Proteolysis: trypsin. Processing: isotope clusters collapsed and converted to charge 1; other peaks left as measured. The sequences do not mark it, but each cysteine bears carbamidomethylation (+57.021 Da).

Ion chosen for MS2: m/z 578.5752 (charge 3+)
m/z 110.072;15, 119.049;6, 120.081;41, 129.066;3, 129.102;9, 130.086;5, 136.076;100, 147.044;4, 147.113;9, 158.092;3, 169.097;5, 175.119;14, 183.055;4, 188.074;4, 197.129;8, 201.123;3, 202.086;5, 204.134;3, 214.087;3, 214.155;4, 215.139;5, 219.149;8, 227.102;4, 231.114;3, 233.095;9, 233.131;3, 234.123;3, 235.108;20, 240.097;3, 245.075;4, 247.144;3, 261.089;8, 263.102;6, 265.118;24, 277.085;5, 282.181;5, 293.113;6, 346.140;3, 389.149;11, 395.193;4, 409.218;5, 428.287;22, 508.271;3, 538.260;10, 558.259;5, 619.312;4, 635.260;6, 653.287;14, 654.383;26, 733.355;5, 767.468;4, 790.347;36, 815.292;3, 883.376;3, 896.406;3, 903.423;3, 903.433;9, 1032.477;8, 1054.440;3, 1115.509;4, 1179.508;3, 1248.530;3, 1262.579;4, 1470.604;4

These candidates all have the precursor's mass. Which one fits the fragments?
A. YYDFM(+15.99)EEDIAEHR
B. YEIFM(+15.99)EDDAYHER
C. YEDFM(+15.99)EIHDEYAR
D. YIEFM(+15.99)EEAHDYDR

Final answer: C, YEDFM(+15.99)EIHDEYAR.

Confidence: 99%
Fragment annotation:
* 110.072 = immonium H
* 120.081 = immonium F
* 136.076 = immonium Y
* 158.092 = y1-NH3+
* 175.119 = y1+
* 235.108 = int YA
* 245.075 = int ED
* 263.102 = int DF
* 265.118 = a2+
* 277.085 = int M(+15.99)E
* 293.113 = b2+
* 409.218 = y3+
* 538.260 = y4+
* 653.287 = y5+
* 790.347 = y6+
* 903.433 = y7+
* 1032.477 = y8+
* 1115.509 = y9-CH4SO+
* 1179.508 = y9+
* 1262.579 = y10-CH4SO+